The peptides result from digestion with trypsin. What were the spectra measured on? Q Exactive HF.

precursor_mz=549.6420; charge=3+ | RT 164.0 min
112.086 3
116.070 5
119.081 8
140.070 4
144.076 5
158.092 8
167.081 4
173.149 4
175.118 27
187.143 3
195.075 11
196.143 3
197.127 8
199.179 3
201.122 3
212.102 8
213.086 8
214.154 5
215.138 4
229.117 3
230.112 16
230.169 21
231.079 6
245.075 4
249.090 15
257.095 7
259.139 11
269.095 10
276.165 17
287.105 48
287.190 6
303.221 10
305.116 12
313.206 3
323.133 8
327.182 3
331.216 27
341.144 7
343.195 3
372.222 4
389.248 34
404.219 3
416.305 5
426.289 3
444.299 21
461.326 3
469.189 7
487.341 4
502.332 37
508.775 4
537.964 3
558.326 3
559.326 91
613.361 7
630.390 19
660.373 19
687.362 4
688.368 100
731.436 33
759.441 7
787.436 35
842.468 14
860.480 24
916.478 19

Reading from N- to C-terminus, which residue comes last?
That is arginine (R).

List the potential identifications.
(tmt)-TIN(deam)EVETQILTR (99%)

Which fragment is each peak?
immonium R-NH3 = 112.09; y1-NH3 = 158.09; y1 = 175.12; int LT-CO = 187.14; int LT-H2O = 197.13; int IN(deam)-CO = 201.12; int TQ-H2O = 212.10; int LT = 215.14; int IN(deam) = 229.12; int TQ = 230.11; whole tag = 230.17; int N(deam)E = 245.08; y2-NH3 = 259.14; y2 = 276.17; a1 = 303.22; b1 = 331.22; int TQI = 343.20; y3-NH3 = 372.22; y3 = 389.25; a2 = 416.31; b2-H2O = 426.29; b2 = 444.30; y4 = 502.33; b3 = 559.33; y5-NH3 = 613.36; y5 = 630.39; a4 = 660.37; b4 = 688.37; y6 = 731.44; a5 = 759.44; b5 = 787.44; y7-H2O = 842.47; y7 = 860.48; b6 = 916.48

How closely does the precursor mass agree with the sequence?
The m/z should be 549.6436 in theory, so the error is -2.9 ppm.